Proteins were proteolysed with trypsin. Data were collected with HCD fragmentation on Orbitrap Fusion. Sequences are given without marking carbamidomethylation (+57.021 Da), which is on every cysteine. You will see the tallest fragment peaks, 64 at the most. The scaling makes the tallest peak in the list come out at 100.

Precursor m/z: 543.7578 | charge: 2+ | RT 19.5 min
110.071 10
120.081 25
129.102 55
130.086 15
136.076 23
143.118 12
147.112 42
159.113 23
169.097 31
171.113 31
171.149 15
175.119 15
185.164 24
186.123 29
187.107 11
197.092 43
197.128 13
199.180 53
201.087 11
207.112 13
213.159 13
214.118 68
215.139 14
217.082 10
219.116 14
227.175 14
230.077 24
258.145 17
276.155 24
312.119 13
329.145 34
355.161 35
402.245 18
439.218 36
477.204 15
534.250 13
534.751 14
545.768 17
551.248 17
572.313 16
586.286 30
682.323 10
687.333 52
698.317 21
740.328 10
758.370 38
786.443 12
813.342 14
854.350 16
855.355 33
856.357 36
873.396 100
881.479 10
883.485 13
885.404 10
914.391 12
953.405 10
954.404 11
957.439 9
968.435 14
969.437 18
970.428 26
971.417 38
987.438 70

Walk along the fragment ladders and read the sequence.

Since the precursor at m/z 543.7578 has charge 2+, its neutral mass is 1085.501 Da.

y series, reading in from the C-terminus, initial value water plus a proton (19.018):
y1 147.112: +128.094 = K
y2 276.155: +129.043 = E
y3 439.218: +163.063 = Y
y4 586.286: +147.068 = F
y5 687.333: +101.047 = T
y6 758.370: +71.037 = A
y7 873.396: +115.026 = D
y8 987.438: +114.042 = N
Spacing between the final y ion and MH+: 99.07 = V

b series, read from the N-terminus, beginning at a proton (1.007):
b2 214.118: +213.111 = possibly G + R, or N + V
b3 329.145: +115.027 = D

The matched peptide reads VNDATFYEK and has a calculated mass of 1085.503 Da.

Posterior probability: 99%
Explained peaks:
m/z 873.396: y7
m/z 987.438: y8
m/z 214.118: b2
m/z 129.102: y1-H2O
m/z 687.333: y5
m/z 197.092: b2-NH3
m/z 147.112: y1
m/z 758.370: y6
m/z 439.218: y3
m/z 329.145: b3
m/z 586.286: y4
m/z 186.123: a2
m/z 120.081: immonium F
m/z 230.077: internal ND
m/z 276.155: y2
m/z 136.076: immonium Y
m/z 969.437: y8-H2O
m/z 258.145: y2-H2O
m/z 130.086: y1-NH3
m/z 534.751: parent-H2O^2
m/z 312.119: b3-NH3